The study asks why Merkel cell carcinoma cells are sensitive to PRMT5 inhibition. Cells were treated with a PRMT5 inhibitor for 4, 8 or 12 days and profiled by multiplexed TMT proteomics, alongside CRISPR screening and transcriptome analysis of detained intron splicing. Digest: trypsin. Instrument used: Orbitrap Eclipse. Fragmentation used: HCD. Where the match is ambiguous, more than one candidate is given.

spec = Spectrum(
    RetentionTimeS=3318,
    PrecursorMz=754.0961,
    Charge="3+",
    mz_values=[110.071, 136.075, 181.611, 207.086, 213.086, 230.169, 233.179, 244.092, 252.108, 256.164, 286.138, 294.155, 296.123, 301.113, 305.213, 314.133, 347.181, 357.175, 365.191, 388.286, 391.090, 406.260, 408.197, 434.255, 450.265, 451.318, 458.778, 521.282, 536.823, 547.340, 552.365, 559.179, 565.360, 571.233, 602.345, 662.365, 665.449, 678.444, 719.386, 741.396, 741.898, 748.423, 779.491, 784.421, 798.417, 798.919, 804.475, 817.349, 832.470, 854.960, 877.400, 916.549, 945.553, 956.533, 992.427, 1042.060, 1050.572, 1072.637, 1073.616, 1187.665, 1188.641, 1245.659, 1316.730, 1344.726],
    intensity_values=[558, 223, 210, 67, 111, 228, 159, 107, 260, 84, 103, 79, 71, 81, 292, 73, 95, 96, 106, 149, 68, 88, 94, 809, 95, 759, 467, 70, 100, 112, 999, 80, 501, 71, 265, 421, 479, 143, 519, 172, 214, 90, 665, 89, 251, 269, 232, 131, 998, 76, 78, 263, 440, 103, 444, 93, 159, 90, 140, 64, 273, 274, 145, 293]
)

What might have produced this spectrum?
- [TMTpro]-ELDGIIQDGVHNITK[TMTpro] 99%

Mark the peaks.
H immonium 110.071
QD internal 244.092
HN internal 252.108
LDG internal 286.138
GVH internal 294.155
QDG internal 301.113
intact tag 305.213
IQD internal 357.175
HNI internal 365.191
a_1+ 406.260
GVHN internal 408.197
b_1+ 434.255
y_5-NH3++ 450.265
y_1+ 451.318
y_5++ 458.778
y_7++ 536.823
b_2+ 547.340
y_2+ 552.365
b_3+ 662.365
y_3+ 665.449
b_4+ 719.386
b_11++ 741.396
b_11++ M+1 741.898
precursor-NH3+++ 748.423
y_4+ 779.491
b_12++ 798.417
b_12++ M+1 798.919
a_5+ 804.475
b_5+ 832.470
b_13++ 854.960
y_5+ 916.549
b_6+ 945.553
y_7+ 1072.637
b_7+ 1073.616
y_8+ 1187.665
b_8+ 1188.641
b_9+ 1245.659
a_10+ 1316.730
b_10+ 1344.726

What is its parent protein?
ATP-dependent RNA helicase SUPV3L1, mitochondrial (SUPV3L1, Q8IYB8), residues 661 to 675.

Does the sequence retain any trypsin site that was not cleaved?
None.